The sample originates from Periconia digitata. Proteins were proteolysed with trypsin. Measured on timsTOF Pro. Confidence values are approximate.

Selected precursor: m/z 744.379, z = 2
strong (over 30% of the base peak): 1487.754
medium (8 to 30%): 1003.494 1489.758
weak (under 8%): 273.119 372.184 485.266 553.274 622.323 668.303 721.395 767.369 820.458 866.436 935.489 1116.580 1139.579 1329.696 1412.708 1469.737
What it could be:
  SANVIHVVDFGMAK, 0.99
Modified residues: none | Calculated mass: 1486.7602 Da | Matched intensity: 93% | Backbone bonds with an ion: 9 of 13 | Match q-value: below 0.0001 | Source protein: non-specific serine/threonine protein kinase (PDIGIT_LOCUS11299, A0A9W4UPU2) | Location: 149-162 | Measured neutral mass: 1486.743 Da
Assignments: 273.119 = b_3; 372.184 = b_4; 485.266 = b_5; 553.274 = y_5; 622.323 = b_6; 668.303 = y_6; 721.395 = b_7; 767.369 = y_7; 820.458 = b_8; 866.436 = y_8; 935.489 = b_9; 1003.494 = y_9; 1116.580 = y_10; 1139.579 = b_11; 1329.696 = y_12; 1487.754 = precursor